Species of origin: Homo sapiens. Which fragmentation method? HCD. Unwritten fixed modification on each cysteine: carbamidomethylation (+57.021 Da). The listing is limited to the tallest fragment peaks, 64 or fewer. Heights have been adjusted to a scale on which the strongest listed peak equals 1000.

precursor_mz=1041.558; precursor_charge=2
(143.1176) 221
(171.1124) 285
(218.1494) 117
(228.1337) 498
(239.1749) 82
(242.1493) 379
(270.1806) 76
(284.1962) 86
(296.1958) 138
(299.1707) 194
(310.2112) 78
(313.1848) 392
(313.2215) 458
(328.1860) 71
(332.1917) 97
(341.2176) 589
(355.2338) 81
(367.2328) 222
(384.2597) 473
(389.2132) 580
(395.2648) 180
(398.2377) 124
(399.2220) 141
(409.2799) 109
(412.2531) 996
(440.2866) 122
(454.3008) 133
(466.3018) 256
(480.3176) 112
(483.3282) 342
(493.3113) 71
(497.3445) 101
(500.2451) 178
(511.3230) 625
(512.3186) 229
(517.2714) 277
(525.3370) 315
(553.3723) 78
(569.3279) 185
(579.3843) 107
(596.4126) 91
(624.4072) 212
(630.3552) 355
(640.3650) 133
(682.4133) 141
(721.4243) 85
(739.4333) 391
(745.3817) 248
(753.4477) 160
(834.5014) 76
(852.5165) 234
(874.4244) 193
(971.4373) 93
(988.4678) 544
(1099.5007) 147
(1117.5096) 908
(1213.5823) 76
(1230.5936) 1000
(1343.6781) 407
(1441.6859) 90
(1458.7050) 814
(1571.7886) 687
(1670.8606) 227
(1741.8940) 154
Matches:
1. AVGLAVLDIIENEDLQGNAK (prob. 99%)
PTMs: none | Formula: C90H152N24O32 | Explained intensity: 79% | Bonds covered: 17 of 19 | From protein: Ethanolamine-phosphate phospho-lyase (ETNPPL, Q8TBG4) | Measured neutral mass: 2081.101 Da | Residues whose order the peaks leave open: A1-V2, A19-K20
Peak labels: 143.1176 a2 | 171.1124 b2 | 218.1494 y2 | 228.1337 b3 | 242.1493 int(LQ) | 270.1806 int(VGL) | 284.1962 int(LAV) | 299.1707 int(LQG) | 313.2215 a4 | 328.1860 int(VLD) | 332.1917 y3 | 341.2176 b4 | 384.2597 a5 | 389.2132 y4 | 399.2220 int(AVLD) | 412.2531 b5 | 483.3282 a6 | 493.3113 b6-H2O | 500.2451 y5-NH3 | 511.3230 b6 | 517.2714 y5 | 596.4126 a7 | 624.4072 b7 | 630.3552 y6 | 721.4243 b8-H2O | 739.4333 b8 | 745.3817 y7 | 834.5014 b9-H2O | 852.5165 b9 | 874.4244 y8 | 971.4373 y9-NH3 | 988.4678 y9 | 1099.5007 y10-H2O | 1117.5096 y10 | 1230.5936 y11 | 1343.6781 y12 | 1441.6859 y13-NH3 | 1458.7050 y13 | 1571.7886 y14 | 1670.8606 y15 | 1741.8940 y16